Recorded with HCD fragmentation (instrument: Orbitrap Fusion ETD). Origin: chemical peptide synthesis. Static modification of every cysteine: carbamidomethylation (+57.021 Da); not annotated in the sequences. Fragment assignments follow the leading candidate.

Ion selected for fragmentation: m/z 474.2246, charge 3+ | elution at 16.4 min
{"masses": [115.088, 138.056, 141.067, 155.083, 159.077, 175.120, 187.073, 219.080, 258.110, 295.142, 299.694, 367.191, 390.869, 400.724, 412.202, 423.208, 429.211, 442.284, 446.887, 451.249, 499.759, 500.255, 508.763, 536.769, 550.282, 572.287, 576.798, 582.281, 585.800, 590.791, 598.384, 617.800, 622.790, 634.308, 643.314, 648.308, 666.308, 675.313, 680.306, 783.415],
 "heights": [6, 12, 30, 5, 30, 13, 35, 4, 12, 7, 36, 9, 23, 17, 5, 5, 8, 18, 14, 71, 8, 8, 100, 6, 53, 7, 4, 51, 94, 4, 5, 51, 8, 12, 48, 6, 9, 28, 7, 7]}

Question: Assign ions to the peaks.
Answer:
  175.120 y1 +R
  442.284 y4 +PGL
  598.384 y5 +R
  299.694 y5²⁺
  400.724 y7²⁺ +SD
  451.249 y8²⁺ +T
  508.763 y9²⁺ +D
  582.281 y10²⁺ +M[Oxidation]
  617.800 y11²⁺ +A
  412.202 y11³⁺
  675.313 y12²⁺ +D
  187.073 b2 +AD
  258.110 b3 +A
  783.415 y7-NH3
  499.759 y9-H2O²⁺
  550.282 y10-CH4SO²⁺
  585.800 y11-CH4SO²⁺
  643.314 y12-CH4SO²⁺
  666.308 y12-H2O²⁺
  159.077 a2
  155.083 internal PG
  219.080 internal AM[Oxidation]
  500.255 y9-H2O²⁺ iso1

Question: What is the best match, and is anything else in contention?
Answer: ADAM[Oxidation]DTSDRPGLR
Conf.: 99%